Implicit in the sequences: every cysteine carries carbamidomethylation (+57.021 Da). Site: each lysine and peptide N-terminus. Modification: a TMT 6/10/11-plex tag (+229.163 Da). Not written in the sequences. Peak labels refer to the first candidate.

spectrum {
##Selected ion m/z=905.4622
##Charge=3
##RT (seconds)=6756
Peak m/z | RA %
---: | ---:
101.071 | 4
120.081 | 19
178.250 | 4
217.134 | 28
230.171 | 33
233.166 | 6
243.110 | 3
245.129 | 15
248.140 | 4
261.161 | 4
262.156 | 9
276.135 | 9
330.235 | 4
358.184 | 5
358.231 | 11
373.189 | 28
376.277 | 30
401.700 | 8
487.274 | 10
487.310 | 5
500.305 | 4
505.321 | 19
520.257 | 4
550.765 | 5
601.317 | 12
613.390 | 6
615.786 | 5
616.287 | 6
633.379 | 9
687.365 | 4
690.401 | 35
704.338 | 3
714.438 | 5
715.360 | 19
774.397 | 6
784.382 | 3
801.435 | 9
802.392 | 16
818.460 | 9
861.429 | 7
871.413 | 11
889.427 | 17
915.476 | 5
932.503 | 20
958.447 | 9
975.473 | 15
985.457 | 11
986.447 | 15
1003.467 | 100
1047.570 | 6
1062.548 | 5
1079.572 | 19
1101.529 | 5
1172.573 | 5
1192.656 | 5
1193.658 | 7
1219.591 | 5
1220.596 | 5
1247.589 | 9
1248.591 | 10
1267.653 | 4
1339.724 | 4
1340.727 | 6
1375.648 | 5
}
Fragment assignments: 376.277 = y1; 505.321 = y2; 633.379 = y3; 690.401 = y4; 818.460 = y5; 932.503 = y6; 1079.572 = y7; 1192.656 = y8; 1339.724 = y9; 358.231 = b1; 487.274 = b2; 601.317 = b3; 715.360 = b4; 802.392 = b5; 889.427 = b6; 1003.467 = b7; 1247.589 = b9; 1375.648 = b10; 487.310 = y2-H2O; 801.435 = y5-NH3; 915.476 = y6-NH3; 1062.548 = y7-NH3; 784.382 = b5-H2O; 871.413 = b6-H2O; 985.457 = b7-H2O; 986.447 = b7-NH3; 330.235 = a1; 687.365 = a4; 774.397 = a5; 861.429 = a6; 975.473 = a7; 1219.591 = a9; 217.134 = internal PF-CO; 233.166 = internal FL-CO; 243.110 = internal NQ; 245.129 = internal PF; 248.140 = internal FQ-CO; 261.161 = internal FL; 276.135 = internal FQ; 373.189 = internal PFQ; 520.257 = internal PFQF; 101.071 = imm(Q); 120.081 = imm(F); 230.171 = whole tag; 1193.658 = y8 iso1; 1220.596 = a9 iso1; 1248.591 = b9 iso1; 1340.727 = y9 iso1
Best candidate: QENNSSNPFQFLFNQGQEK
Confidence: 99%
Mods: only the fixed ones
Molecular formula: C114[13C]8H182N30[15N]2O38
Intensity explained: 88%
Organism: Desulfitobacterium hafniense
Neutral mass: 2713.365 Da
Order not shown by the fragments: P8-F9

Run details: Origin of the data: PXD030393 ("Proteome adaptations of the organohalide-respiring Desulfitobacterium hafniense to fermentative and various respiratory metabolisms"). organism=Desulfitobacterium hafniense DCB-2. Recorded for this sample: strain: DCB-2; material: cells; extract: OFF-Gel peptide fraction; fraction: 02. Proteolysis was carried out with trypsin. Instrument = Orbitrap Fusion Lumos; fragmentation = HCD.